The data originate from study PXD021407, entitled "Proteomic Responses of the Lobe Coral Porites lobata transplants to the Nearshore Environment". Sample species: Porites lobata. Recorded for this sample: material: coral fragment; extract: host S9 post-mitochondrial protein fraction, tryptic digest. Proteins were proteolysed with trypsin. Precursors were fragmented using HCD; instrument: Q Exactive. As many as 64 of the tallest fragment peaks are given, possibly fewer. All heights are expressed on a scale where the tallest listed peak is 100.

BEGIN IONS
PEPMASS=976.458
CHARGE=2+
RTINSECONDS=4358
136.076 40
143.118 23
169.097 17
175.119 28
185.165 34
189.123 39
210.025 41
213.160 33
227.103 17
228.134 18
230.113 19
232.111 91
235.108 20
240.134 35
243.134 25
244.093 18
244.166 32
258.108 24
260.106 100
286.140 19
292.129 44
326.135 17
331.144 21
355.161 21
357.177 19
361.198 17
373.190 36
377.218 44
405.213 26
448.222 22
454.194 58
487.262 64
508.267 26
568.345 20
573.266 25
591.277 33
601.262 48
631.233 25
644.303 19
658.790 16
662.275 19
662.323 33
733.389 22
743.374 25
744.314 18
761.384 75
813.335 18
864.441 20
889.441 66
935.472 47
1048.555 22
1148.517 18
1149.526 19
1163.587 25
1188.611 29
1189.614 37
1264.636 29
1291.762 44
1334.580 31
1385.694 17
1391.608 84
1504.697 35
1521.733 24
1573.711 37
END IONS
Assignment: YAGIGEAVQSGDADGLC[Carbamidomethyl]VLG 0.99
Matched intensity: 41%
Bond coverage: 11 of 19
From protein: Carbonic anhydrase (PLOB_00002887, A0ABN8NB07)
Position in protein: 125-144
Taxon: Porites lobata
Termini: one end was not made by the enzyme
Fragment matches:
136.08: Imm-Y
189.12: y2
228.13: internal GIG
235.11: b2
244.09: internal GDA
258.11: internal GEA
286.14: internal DGL
292.13: b3
331.14: internal GLC[Carbamidomethyl]
357.18: internal GIGE
373.19: internal LC[Carbamidomethyl]V
377.22: a4
405.21: b4
448.22: y4
573.27: b6-H2O
591.28: b6
644.30: b7-H2O
733.39: a8
743.37: b8-H2O
761.38: b8
889.44: b9
1148.52: b12
1149.53: b12 isotope
1334.58: b14
1391.61: b15
1504.70: b16